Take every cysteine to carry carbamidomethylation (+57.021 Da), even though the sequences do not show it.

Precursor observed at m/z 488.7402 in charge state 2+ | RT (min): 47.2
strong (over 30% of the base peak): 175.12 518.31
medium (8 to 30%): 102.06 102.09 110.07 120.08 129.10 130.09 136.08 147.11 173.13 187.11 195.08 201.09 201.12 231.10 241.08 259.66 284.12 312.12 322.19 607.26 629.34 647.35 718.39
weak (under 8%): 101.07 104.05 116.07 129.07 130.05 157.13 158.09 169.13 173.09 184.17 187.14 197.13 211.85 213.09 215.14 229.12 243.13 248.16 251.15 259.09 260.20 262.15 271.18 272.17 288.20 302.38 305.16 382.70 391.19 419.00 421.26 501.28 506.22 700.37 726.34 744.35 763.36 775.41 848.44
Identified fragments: y4 at 518.31 | y1 at 175.12 | y6 at 718.39 | a1 at 102.06 | Imm-F at 120.08 | EA internal at 201.09 | y4^2+ at 259.66 | a2 at 231.10 | b3-18 at 312.12 | b2-18 at 241.08 | y2 at 322.19 | y5 at 647.35 | y5-18 at 629.34 | y1-17 at 158.09 | b2 at 259.09 | PV internal at 197.13 | y4-17 at 501.28 | y2-17 at 305.16 | PV-28 internal at 169.13 | EA-28 internal at 173.09 | y3 at 421.26 | y6-18 at 700.37
Ranked matches:
1) EEAEPVFR, probability 0.99
PTMs: none | Molecular formula: C43H65N11O15 | Share of listed intensity explained: 55% | Bond coverage: 6 of 7 | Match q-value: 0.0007 | Observed mass: 975.466 Da | Order not shown by the fragments: none

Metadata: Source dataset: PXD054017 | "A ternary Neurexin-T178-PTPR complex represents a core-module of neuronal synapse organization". The study covers Mus musculus and Rattus norvegicus. The sample: material: brain membrane fraction; treatment: none (input membranes); method: Q Exactive HF-X, HCD top25. Digestion enzyme: trypsin. The spectra were recorded with HCD fragmentation.